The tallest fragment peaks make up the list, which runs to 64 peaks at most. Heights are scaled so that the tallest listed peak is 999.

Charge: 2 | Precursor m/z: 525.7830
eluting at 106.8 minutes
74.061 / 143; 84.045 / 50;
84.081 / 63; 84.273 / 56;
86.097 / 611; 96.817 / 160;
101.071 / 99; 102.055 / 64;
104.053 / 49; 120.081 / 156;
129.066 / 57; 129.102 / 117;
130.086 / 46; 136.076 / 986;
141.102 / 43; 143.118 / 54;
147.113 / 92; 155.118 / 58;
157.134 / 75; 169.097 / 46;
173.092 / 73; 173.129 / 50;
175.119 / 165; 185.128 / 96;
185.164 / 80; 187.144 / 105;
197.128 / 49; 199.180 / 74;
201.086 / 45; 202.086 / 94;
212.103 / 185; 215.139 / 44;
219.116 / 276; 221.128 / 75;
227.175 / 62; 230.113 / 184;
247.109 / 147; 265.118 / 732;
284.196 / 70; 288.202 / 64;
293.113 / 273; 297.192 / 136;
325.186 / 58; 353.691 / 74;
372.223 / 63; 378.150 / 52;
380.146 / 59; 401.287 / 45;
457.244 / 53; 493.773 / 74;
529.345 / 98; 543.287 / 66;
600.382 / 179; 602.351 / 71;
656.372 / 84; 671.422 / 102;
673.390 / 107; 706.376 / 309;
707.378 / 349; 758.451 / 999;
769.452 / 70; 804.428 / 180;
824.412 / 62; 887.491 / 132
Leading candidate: YESAAQLLR (99%)
Mods: none
Precursor mass error: +0.8 ppm
Matched intensity: 55%
Backbone bonds with an ion: 8 of 8
Residues the ladder does not order: none
Labelled peaks: 175.119 -> y1 +R; 288.202 -> y2 +L; 401.287 -> y3 +L; 529.345 -> y4 +Q; 600.382 -> y5 +A; 671.422 -> y6 +A; 758.451 -> y7 +S; 887.491 -> y8 +E; 293.113 -> b2 +YE; 380.146 -> b3 +S; 265.118 -> a2; 199.180 -> internal LL-CO; 212.103 -> internal SAA-H2O; 227.175 -> internal LL; 230.113 -> internal SAA; 84.045 -> imm(E-H2O); 86.097 -> imm(L/I); 101.071 -> imm(Q); 102.055 -> imm(E); 136.076 -> imm(Y)

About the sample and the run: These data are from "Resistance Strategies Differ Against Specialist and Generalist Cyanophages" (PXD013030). The sample: organism: Synechococcus; treatment: cyanophage infection. Digestion was done with trypsin. The peptide ions were fragmented by HCD; the mass spectrometer was Q Exactive.